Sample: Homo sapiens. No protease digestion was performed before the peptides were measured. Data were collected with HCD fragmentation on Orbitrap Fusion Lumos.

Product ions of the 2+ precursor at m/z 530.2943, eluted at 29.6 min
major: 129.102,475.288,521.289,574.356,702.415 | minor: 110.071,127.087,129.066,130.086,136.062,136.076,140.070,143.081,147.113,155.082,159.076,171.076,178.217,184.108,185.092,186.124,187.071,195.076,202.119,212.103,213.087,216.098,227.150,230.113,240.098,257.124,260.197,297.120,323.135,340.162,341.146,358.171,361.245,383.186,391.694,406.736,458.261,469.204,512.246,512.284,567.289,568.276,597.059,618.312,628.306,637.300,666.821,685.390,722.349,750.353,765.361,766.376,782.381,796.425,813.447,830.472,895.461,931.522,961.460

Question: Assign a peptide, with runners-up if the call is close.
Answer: QTQQVNTLK
Estimated probability: 99%

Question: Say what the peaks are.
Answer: y1 = 147.113 | y2 = 260.197 | y3 = 361.245 | y4 = 475.288 | y5 = 574.356 | y6 = 702.415 | y7 = 830.472 | y8 = 931.522 | b2 = 230.113 | b3 = 358.171 | y1-H2O = 129.102 | y1-NH3 = 130.086 | y4-NH3 = 458.261 | y6-NH3 = 685.390 | y7-NH3 = 813.447 | y7-H2O(2+) = 406.736 | b2-H2O = 212.103 | b2-NH3 = 213.087 | b3-H2O = 340.162 | b3-NH3 = 341.146 | b4-NH3 = 469.204 | b5-H2O = 567.289 | b5-NH3 = 568.276 | b7-H2O = 782.381 | b8-H2O = 895.461 | a2 = 202.119 | p-H2O(2+) = 521.289 | int. NT = 216.098 | int. QQ = 257.124

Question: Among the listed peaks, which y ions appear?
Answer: y1, y2, y3, y4, y5, y6, y7 and y8.

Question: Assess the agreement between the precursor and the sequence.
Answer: Calculated m/z 530.2933 implies an error of +1.9 ppm.

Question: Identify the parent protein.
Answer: Rho-associated protein kinase 2 (ROCK2, O75116), residues 813 to 821.

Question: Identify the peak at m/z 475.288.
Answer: The ion y4 accounts for m/z 475.288: the last 4 residues (NTLK), charge 1+.